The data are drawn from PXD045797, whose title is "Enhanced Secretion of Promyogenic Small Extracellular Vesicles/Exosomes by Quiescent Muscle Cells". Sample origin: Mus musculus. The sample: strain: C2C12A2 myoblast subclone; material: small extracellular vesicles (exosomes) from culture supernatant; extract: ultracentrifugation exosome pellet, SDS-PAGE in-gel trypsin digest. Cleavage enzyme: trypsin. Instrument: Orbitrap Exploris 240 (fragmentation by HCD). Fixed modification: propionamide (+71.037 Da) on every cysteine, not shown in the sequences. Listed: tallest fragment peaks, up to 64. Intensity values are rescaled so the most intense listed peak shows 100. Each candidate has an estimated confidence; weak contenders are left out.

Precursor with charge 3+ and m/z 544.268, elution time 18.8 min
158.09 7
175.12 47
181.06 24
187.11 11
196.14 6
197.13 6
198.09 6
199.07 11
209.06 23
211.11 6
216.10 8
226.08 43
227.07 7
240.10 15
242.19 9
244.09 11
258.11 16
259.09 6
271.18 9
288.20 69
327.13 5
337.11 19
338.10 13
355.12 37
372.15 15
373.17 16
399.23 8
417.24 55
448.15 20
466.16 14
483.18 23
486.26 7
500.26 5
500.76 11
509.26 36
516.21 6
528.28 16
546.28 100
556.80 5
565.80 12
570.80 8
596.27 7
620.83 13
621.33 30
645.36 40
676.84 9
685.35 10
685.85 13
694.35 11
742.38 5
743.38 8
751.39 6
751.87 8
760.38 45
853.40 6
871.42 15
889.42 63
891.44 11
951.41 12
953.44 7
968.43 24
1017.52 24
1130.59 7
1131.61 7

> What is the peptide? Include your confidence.
ENEQIKEDVEEIR - 99%

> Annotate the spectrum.
y1 +R (175.12), y2 +I (288.20), y3 +E (417.24), y5 +VE (645.36), y6 +D (760.38), y7 +E (889.42), y8 +K (1017.52), y8 2+ (509.26), y9 +I (1130.59), y9 2+ (565.80), y11 2+ +EQ (694.35), y12 2+ +N (751.39), b2 +EN (244.09), b6 (742.38), b7 +E (871.42), y1-NH3 (158.09), y2-NH3 (271.18), y3-H2O (399.23), y4-H2O (528.28), y8-H2O 2+ (500.26), y8-NH3 2+ (500.76), y9-H2O 2+ (556.80), y10-H2O 2+ (620.83), y10-NH3 2+ (621.33), y11-H2O 2+ (685.35), y11-NH3 2+ (685.85), b2-H2O (226.08), b2-NH3 (227.07), b3-H2O (355.12), b4-H2O (483.18), b5-H2O (596.27), b7-H2O (853.40), b8-H2O (968.43), a2 (216.10), EQ-H2O internal (240.10), IK internal (242.19), EQ internal (258.11), EE internal (259.09), NEQ internal (372.15), KED internal (373.17)

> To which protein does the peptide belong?
Olfactomedin-like protein 2B (Olfml2b, Q3V1G4), residues 191 to 203.